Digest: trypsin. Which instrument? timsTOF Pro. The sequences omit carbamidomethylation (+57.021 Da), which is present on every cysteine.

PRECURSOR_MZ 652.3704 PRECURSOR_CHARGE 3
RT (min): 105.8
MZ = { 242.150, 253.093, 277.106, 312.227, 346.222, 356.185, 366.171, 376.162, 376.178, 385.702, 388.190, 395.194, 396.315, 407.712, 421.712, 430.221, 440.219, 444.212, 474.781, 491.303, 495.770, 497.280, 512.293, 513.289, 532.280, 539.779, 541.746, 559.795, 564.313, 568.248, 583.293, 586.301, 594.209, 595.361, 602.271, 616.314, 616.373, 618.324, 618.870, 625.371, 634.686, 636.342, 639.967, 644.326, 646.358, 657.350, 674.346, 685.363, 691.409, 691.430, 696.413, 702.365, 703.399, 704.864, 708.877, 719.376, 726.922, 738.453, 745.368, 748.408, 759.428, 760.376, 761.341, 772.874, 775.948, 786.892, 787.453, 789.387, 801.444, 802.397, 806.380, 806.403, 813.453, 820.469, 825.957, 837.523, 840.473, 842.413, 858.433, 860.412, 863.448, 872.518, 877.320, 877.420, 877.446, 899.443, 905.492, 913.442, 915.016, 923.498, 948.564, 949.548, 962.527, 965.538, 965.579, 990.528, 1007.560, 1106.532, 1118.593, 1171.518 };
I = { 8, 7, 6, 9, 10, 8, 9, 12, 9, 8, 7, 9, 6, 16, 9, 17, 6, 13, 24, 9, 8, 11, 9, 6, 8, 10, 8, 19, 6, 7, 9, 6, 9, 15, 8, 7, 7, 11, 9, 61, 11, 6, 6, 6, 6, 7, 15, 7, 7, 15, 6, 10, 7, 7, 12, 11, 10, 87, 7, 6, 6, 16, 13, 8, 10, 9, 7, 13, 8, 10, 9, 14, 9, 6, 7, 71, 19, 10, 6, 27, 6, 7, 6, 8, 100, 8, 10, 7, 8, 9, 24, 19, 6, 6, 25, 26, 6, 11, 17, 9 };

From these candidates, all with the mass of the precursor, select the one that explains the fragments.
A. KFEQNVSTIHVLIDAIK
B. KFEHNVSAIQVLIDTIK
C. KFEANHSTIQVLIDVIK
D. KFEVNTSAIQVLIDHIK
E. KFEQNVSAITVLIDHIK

Candidate D. Number of matched b and y ions: 2 for A, 5 for B, 2 for C, 16 for D and 8 for E.

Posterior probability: 99%
Marked peaks: 242.150 (int(IQ)), 253.093 (int(DH)), 388.190 (b3-NH3), 395.194 (b7-NH3++), 430.221 (b8-H2O++), 444.212 (int(EVNT)), 474.781 (y8-NH3++), 495.770 (b9++), 512.293 (y4), 559.795 (b10++), 618.324 (b5), 618.870 (y11++), 625.371 (y5), 646.358 (precursor-H2O+++), 657.350 (b12-NH3++), 719.376 (b6), 738.453 (y6), 775.948 (y14++), 789.387 (b7-NH3), 806.403 (b7), 837.523 (y7), 840.473 (y15++), 860.412 (b8-NH3), 877.446 (b8), 905.492 (y16-NH3++), 948.564 (y8-NH3), 962.527 (a9), 965.579 (y8), 990.528 (b9), 1118.593 (b10)